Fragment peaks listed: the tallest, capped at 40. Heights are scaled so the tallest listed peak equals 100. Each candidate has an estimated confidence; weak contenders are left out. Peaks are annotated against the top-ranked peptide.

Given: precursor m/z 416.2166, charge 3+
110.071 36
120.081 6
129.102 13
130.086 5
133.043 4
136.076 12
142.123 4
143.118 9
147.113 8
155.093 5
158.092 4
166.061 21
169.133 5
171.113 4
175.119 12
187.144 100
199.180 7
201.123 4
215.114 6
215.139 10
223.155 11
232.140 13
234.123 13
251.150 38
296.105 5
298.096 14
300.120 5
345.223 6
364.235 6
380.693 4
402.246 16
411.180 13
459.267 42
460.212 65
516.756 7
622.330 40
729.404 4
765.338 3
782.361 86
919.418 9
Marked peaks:
  110.071 imm H
  133.043 imm C(cam)
  136.076 imm Y
  143.118 internal GL-CO
  158.092 y_1-NH3
  171.113 internal GL
  175.119 y_1
  187.144 a_2
  215.114 y_2-NH3
  215.139 b_2
  223.155 internal IH-CO
  232.140 y_2
  251.150 internal IH
  298.096 internal HC[Carbamidomethyl]
  345.223 y_3
  364.235 internal LIH
  402.246 y_4
  411.180 internal IHC[Carbamidomethyl]
  459.267 y_5
  460.212 y_8^2
  516.756 y_9^2
  622.330 y_6
  765.338 y_7-NH3
  782.361 y_7
  919.418 y_8
Call: TLIHC[Carbamidomethyl]YGGLGR (0.99)
Mods: carbamidomethylation on C5
Chemical formula: C54H87N17O15S
Monoisotopic mass: 1245.6288 Da
Mass error: -0.7 ppm
Matched intensity: 84%

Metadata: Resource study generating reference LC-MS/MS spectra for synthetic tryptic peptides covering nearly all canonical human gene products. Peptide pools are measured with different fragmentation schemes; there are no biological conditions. Sample conditions: run type: standard. Precursors were fragmented using HCD. No biological sample was used; the peptides were synthesised.